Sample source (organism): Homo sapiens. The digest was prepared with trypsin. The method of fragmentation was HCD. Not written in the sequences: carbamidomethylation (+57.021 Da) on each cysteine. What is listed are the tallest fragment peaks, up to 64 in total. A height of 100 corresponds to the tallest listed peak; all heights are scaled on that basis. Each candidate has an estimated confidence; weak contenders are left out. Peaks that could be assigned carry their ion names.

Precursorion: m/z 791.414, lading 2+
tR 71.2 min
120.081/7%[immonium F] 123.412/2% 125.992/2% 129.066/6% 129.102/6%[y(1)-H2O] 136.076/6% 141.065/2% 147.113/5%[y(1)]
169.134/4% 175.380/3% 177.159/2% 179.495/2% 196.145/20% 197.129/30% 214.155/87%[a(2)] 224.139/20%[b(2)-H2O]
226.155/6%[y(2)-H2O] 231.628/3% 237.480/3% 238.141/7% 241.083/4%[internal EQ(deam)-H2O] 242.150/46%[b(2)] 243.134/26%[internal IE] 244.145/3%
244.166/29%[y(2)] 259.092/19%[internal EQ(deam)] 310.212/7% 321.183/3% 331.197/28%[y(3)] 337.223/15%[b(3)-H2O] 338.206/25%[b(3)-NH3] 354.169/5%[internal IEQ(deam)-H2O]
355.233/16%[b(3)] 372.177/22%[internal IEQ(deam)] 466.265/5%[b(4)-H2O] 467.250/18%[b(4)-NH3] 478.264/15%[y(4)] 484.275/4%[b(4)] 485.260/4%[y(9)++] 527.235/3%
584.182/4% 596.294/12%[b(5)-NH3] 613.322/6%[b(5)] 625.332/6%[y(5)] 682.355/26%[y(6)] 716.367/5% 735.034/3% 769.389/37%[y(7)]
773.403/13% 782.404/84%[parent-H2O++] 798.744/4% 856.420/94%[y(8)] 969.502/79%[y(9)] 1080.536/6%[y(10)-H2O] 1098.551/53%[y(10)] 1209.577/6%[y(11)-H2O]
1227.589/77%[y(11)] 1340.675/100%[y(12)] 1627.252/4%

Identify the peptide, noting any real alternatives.
QIIEQ(deam)LSSGFFSPK (firm, 99%)

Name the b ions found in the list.
b2, b3, b4 and b5.

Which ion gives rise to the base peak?
Identity of m/z 1340.675: y(12) - the last 12 residues (IEQLSSGFFSPK), charge 1+.

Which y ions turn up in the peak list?
y1, y2, y3, y4, y5, y6, y7, y8, y9, y10, y11 and y12.